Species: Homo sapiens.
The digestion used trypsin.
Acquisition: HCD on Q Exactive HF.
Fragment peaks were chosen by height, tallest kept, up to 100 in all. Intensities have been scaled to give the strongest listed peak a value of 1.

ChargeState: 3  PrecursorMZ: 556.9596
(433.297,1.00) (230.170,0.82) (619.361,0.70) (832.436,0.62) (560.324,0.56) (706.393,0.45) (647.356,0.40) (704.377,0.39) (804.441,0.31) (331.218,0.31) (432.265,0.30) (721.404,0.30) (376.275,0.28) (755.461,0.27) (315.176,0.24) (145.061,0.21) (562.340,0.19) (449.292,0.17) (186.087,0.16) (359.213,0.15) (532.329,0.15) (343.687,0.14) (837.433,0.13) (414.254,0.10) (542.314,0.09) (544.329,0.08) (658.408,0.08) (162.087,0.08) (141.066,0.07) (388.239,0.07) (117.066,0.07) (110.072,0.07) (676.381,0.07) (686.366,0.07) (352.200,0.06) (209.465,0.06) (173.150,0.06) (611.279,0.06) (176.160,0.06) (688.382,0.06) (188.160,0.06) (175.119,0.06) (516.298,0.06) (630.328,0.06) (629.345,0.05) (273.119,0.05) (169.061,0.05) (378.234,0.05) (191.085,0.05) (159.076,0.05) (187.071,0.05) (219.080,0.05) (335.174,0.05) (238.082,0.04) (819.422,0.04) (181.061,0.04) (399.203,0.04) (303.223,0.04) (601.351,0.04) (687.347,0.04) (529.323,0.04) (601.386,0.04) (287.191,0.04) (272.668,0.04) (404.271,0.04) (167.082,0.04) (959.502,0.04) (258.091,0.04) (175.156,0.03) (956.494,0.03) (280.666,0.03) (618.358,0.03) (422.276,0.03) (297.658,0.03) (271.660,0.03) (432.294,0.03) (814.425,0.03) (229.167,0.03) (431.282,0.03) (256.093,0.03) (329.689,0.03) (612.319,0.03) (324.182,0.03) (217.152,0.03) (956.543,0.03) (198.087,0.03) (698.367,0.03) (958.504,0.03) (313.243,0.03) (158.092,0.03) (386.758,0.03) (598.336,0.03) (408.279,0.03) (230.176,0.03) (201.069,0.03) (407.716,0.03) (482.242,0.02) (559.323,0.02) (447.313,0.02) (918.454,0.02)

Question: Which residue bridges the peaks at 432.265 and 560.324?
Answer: Observed 128.059, residue mass 128.059, matched to glutamine (Q).

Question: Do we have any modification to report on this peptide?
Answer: Yes. The peptide carries the following: a TMT 6/10/11-plex tag on the N-terminus and a TMT 6/10/11-plex tag on K12.

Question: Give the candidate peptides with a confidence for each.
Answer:
1) (tmt)-TTQSGQMSGEGK(tmt): 0.99

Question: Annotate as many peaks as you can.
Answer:
433.297  y(2)
230.170  intact tag
619.361  y(4)
832.436  b(6)
560.324  b(3)
706.393  y(5)
647.356  b(4)
704.377  b(5)
804.441  a(6)
331.218  b(1)
432.265  b(2)
376.275  y(1)
145.061  int(SG)
562.340  y(3)
186.087  int(GQ)
532.329  a(3)
837.433  y(6)
414.254  b(2)-H2O
542.314  b(3)-H2O
544.329  y(3)-H2O
117.066  int(SG-CO)
676.381  a(5)
686.366  b(5)-H2O
688.382  y(5)-H2O
630.328  b(4)-NH3
629.345  b(4)-H2O
273.119  int(QSG)
169.061  int(GE-H2O)
191.085  int(MS-CO)
159.076  int(GE-CO)
187.071  int(GE)
219.080  int(MS)
819.422  y(6)-H2O
303.223  a(1)
601.351  y(4)-H2O
687.347  b(5)-NH3
272.668  y(3)-H2O²⁺
404.271  a(2)
814.425  b(6)-H2O
217.152  y(2)²⁺
158.092  int(GQ-CO)
201.069  int(MS-H2O)

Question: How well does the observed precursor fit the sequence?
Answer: The deviation from the calculated m/z of 556.9591 is +0.9 ppm.